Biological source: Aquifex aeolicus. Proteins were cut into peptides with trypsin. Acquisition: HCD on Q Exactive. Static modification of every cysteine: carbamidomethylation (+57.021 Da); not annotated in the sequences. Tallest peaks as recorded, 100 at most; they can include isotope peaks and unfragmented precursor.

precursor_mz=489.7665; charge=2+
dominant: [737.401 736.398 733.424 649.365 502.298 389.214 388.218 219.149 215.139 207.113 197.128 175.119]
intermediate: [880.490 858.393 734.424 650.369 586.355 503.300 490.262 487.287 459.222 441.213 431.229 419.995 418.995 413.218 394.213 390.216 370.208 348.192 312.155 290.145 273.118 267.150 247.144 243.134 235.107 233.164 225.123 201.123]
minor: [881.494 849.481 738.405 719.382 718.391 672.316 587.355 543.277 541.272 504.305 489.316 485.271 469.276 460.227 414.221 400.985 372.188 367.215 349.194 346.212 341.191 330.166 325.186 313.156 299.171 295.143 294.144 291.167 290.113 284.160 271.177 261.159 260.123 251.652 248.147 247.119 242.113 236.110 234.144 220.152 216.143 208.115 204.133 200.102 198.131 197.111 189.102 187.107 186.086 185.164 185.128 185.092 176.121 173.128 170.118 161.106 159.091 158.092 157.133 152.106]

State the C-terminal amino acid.
Residue: arginine (R).

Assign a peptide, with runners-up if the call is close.
ELSFLVDR
Posterior probability: 0.99

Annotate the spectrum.
ion	m/z
y_1	175.119
y_2	290.145
y_3	389.214
y_4	502.298
y_4 2+	251.652
y_5	649.365
y_5 2+	325.186
y_6	736.398
y_7	849.481
b_2	243.134
b_3	330.166
y_1-NH3	158.092
y_2-NH3	273.118
y_3-NH3	372.188
y_4-NH3	485.271
y_6-H2O	718.391
b_2-H2O	225.123
b_3-H2O	312.155
b_4-H2O	459.222
a_2	215.139
LS-CO internal	173.128
LS internal	201.123
SF-CO internal	207.113
FL-CO internal	233.164
SF internal	235.107
FL internal	261.159
LSF internal	348.192
y_1 M+1	176.121
SF-CO internal M+1	208.115
a_2 M+1	216.143
SF internal M+1	236.110
b_3-H2O M+1	313.156
LSF internal M+1	349.194
y_3 M+1	390.216
b_4-H2O M+1	460.227
y_4 M+1	503.300
y_4 M+2	504.305
y_5 M+1	650.369
y_6 M+1	737.401
y_6 M+2	738.405

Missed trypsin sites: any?
Zero missed sites.

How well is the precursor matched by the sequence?
Compared with the calculated m/z (489.7664), the error amounts to +0.3 ppm.

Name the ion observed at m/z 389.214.
m/z 389.214 is due to y_3, that is, the last 3 residues (VDR), charge 1+.

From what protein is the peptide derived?
Trigger factor (tig, O67358), residues 341 to 348.